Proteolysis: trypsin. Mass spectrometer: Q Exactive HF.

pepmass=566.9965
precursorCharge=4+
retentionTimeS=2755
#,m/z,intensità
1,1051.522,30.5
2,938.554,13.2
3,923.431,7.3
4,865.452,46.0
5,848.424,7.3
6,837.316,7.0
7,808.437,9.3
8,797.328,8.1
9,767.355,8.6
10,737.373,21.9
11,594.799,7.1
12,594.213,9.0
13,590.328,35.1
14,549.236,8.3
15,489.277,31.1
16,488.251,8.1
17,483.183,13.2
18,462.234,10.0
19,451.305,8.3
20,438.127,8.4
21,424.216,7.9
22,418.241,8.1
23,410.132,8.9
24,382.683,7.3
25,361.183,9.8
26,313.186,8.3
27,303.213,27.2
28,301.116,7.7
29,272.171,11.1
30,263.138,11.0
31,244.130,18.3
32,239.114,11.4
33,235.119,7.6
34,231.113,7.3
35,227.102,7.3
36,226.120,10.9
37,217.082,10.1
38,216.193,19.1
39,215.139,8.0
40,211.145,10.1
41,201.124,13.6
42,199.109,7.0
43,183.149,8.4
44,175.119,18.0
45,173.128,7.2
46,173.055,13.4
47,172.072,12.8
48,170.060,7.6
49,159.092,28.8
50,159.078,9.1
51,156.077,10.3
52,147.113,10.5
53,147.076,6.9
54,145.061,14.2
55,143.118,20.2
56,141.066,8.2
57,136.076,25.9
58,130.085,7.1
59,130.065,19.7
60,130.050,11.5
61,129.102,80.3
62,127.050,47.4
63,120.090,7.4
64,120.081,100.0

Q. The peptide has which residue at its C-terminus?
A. It is lysine (K).

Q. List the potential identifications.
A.
* GDNGEMQDETHWGAFTADRK - 0.99

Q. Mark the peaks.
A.
  120.081 immonium F
  129.102 y_1-H2O
  130.085 y_1-NH3
  145.061 a_2
  147.113 y_1
  159.092 immonium W
  173.055 b_2
  301.116 int NGE
  303.213 y_2
  418.241 y_3
  483.183 int DETH
  489.277 y_4
  590.328 y_5
  594.799 y_10++
  767.355 y_13++
  808.437 y_7
  848.424 y_8-NH3
  865.452 y_8
  1051.522 y_9

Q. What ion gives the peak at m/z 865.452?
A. m/z 865.452 corresponds to y_8, i.e. the last 8 residues (GAFTADRK), charge 1+.